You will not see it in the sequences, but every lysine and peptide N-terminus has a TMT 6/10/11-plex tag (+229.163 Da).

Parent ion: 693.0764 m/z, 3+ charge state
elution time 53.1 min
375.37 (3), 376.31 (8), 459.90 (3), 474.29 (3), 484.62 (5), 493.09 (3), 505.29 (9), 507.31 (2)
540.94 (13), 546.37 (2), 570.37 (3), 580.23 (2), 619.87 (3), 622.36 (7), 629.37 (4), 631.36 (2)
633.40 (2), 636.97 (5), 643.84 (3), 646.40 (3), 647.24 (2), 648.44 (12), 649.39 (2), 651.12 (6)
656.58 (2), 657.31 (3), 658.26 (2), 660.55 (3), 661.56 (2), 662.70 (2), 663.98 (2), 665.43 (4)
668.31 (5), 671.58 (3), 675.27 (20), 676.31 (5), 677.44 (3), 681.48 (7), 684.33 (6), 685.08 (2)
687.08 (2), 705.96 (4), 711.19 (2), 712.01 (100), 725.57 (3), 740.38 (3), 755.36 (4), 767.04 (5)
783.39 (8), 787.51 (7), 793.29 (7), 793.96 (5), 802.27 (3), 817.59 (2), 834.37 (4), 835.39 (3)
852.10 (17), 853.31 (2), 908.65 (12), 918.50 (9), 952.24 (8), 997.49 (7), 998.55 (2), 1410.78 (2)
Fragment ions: 375.37 is y3; 474.29 is y4; 646.40 is y6; 834.37 is y8; 997.49 is y9; 740.38 is b5; 540.94 is b8 2+; 767.04 is b12 2+; 852.10 is b14 2+; 908.65 is b15 2+; 629.37 is y6-NH3; 835.39 is y8 isotope; 998.55 is y9 isotope
Likeliest peptide: VANILINLYGMTAVLSR
Confidence: probable, 90%
Modifications: only the fixed ones; Bond coverage: 8 of 16; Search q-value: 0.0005; Protein: Complex I assembly factor ACAD9, mitochondrial (ACAD9, Q9H845); Organism: Homo sapiens; Measured neutral mass: 2076.207 Da

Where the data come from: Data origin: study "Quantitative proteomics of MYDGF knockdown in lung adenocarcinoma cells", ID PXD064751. The sample material stems from Homo sapiens. The proteins had been digested by trypsin. Run on Orbitrap Fusion Lumos, fragmented with CID. The fragment scans are low resolution (about ±0.5 m/z).